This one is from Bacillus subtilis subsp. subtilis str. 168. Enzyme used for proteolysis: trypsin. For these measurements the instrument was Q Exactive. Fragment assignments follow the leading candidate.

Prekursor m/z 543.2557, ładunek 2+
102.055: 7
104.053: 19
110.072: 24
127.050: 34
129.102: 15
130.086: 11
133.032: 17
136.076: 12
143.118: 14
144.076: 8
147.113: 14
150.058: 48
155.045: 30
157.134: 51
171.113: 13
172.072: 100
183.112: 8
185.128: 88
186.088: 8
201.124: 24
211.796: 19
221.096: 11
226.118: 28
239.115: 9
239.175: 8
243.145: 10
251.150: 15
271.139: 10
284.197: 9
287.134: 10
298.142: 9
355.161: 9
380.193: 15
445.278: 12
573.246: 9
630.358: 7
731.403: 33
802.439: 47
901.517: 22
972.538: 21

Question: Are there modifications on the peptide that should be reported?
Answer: Nope.

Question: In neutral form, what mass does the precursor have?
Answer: 1084.497 Da, where the mass equals 2 times (m/z − 1.00728).

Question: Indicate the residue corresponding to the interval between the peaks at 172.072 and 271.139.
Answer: Taking the difference yields 99.067, in agreement with valine (V), residue mass 99.068.

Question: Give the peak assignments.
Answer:
mz,ion
150.058,y1 +M
221.096,y2 +A
573.246,y5 +HTN
172.072,b2 +GN
271.139,b3 +V
155.045,b2-NH3
144.076,a2
243.145,a3
287.134,internal-TNA
380.193,internal-EIH
102.055,immonium E
104.053,immonium M
110.072,immonium H

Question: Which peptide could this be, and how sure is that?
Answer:
1. GNVEIHTNAM, probability 99%

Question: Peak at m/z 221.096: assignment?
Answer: Identity of m/z 221.096: y2 - the last 2 residues (AM), charge 1+.

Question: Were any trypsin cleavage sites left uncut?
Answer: Missed cleavages: none.